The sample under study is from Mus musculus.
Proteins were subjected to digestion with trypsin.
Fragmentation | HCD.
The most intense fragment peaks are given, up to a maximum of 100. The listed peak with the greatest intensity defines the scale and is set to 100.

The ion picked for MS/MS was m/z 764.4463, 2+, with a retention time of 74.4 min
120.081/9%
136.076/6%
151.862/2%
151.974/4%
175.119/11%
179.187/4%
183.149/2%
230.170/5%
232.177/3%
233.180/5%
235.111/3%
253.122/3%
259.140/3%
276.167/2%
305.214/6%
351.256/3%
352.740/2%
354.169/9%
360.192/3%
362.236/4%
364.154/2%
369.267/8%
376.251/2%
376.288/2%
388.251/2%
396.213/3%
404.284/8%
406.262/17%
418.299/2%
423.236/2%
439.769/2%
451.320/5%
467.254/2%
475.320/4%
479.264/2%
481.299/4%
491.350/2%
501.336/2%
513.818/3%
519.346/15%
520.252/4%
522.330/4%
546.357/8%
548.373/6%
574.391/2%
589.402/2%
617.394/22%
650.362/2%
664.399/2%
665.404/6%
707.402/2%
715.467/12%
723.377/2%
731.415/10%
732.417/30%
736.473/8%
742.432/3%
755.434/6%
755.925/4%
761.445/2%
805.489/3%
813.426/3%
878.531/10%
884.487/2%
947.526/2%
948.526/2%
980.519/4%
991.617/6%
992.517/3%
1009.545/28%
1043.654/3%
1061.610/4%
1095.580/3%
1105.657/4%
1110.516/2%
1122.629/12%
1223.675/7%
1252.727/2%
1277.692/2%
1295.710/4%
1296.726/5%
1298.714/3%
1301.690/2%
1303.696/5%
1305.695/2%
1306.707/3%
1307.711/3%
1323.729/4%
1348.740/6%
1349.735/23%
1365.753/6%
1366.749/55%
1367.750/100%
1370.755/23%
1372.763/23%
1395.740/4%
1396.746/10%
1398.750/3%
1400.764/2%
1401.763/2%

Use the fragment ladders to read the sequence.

Precursor m/z 764.4463, charge 2+, neutral mass 1526.878 Da.

Take water plus a proton (19.018) as the start and read the y series from the C-terminus:
y1 175.119: +156.101 = R
y2 276.167: +101.048 = T
y3 423.236: +147.069 = F
y5 650.362: +227.126 = possibly A + R, or L/I + N, or Q + V
y6 813.426: +163.064 = Y
y8 1009.545: +196.119 = possibly P + V
y9 1122.629: +113.084 = L/I
What remains between the final y ion and the whole peptide (MH+)? 405.26 = T with the terminal +304.21

From a start of one proton (1.007), the b ions read from the N-terminal end:
b1 406.262: +405.255 = T with the terminal +304.21
b2 519.346: +113.084 = L/I
b4 715.467: +196.121 = possibly P + V
b5 878.531: +163.064 = Y
b6 991.617: +113.086 = L/I
b7 1105.657: +114.040 = N
b8 1252.727: +147.070 = F
MH+ less water exceeds the last b ion by 257.15, corresponding to possibly R + T

Reading, N- to C-terminus: (+304.21)-TL[196.121 Da]YLNFTR (unresolved stretches are given as masses). Read L as L or I.

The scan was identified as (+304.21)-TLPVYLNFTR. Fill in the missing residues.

196.121: PV, 196.121 by calculation
Calculated mass 1526.878 Da; observed 1526.878 Da.

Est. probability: 0.99
Fragment matches:
y(8)	1009.55
b(1)	406.26
b(2)	519.35
y(9)	1122.63
b(4)	715.47
y(1)	175.12
b(5)	878.53
immonium F	120.08
immonium Y	136.08
precursor-H2O^2+	755.43
b(6)	991.62
whole tag	305.21
b(7)	1105.66
y(4)-NH3	520.25
y(6)	813.43
int. PVY	360.19
y(8)-NH3	992.52
y(2)-NH3	259.14
a(2)	491.35
b(2)-H2O	501.34
y(5)	650.36
y(3)	423.24
y(2)	276.17
b(8)	1252.73